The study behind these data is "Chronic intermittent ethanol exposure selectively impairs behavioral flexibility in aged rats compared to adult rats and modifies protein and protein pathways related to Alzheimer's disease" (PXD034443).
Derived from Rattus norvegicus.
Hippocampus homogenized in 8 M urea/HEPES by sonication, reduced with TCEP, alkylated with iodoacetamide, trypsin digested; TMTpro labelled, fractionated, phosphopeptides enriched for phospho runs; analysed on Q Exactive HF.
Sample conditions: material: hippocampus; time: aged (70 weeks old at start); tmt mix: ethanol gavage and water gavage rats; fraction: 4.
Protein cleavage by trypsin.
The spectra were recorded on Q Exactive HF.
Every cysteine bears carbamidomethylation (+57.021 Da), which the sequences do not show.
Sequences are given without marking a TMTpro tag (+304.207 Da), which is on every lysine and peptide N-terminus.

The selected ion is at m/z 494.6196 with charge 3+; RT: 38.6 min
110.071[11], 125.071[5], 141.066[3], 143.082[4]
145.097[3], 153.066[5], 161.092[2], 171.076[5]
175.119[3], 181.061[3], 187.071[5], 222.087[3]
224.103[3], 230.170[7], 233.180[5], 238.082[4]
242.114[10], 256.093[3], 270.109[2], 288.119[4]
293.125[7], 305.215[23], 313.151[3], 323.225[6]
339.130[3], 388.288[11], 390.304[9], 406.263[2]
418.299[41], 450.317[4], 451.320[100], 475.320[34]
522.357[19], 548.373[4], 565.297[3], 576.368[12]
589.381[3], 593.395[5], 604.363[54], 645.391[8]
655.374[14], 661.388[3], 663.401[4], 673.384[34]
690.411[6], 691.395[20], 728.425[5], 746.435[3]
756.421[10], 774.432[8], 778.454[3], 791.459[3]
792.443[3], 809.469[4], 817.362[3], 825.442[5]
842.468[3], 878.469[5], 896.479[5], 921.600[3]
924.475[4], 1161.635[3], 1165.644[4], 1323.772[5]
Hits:
* LGESTN[Ammonia-loss]AAK (confidence 90%)
Elemental formula: C52[13C]14H110N12[15N]4O21; Bond coverage: 8 of 8; Protein match: Sideroflexin-1 (Sfxn1, Q63965); Protein's organism: Rattus norvegicus; Neutral mass: 1480.837 Da
Identified fragments: 143.082 int. AA | 187.071 int. GE | 270.109 int. TN[Ammonia-loss]A | 305.215 cleaved tag | 390.304 a(1) | 418.299 b(1) | 451.320 y(1) | 475.320 b(2) | 522.357 y(2) | 576.368 a(3) | 593.395 y(3) | 604.363 b(3) | 663.401 a(4) | 673.384 b(4)-18 | 690.411 y(4) | 691.395 b(4) | 774.432 b(5)-18 | 791.459 y(5) | 792.443 b(5)